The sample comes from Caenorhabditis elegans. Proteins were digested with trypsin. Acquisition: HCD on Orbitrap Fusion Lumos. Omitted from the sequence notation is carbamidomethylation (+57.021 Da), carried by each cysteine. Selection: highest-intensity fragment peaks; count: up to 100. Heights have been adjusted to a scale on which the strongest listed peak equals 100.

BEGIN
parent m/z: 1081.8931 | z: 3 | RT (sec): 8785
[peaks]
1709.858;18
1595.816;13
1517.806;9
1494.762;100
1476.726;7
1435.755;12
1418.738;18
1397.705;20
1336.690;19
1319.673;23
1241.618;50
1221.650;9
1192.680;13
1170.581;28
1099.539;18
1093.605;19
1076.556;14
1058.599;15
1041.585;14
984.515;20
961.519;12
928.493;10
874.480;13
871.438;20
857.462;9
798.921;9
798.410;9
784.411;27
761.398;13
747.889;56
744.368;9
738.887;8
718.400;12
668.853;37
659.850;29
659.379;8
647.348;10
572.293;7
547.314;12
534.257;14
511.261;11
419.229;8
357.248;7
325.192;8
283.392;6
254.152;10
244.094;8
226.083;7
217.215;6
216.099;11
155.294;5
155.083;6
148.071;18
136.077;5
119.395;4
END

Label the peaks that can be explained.
imm Y (136.077), int(PG) (155.083), a2 (216.099), b2-H2O (226.083), b2 (244.094), int(PGV) (254.152), y4 (419.229), y5 (534.257), y6 (647.348), b12-H2O^2 (659.850), b12^2 (668.853), b13^2 (718.400), y15-H2O^2 (738.887), b7-NH3 (744.368), y15^2 (747.889), b7 (761.398), y7 (784.411), y16^2 (798.410), b8-NH3 (857.462), y8 (871.438), b8 (874.480), b9-NH3 (928.493), y9 (984.515), b10-NH3 (1041.585), b10 (1058.599), y10 (1099.539), y11 (1170.581), b11 (1221.650), y12 (1241.618), b12-NH3 (1319.673), b12 (1336.690), y14 (1397.705), b13-NH3 (1418.738), b13 (1435.755), y15-H2O (1476.726), y15 (1494.762), b14-NH3 (1517.806), y16 (1595.816), y17 (1709.858)

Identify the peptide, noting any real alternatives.
QDPLVAHLALYDVVNTPGVAADLSHIDSNAK, probability 99%

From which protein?
Malate dehydrogenase, mitochondrial (mdh-2, O02640), residues 50 to 80.

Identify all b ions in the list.
b2, b7, b8, b10, b11, b12 and b13.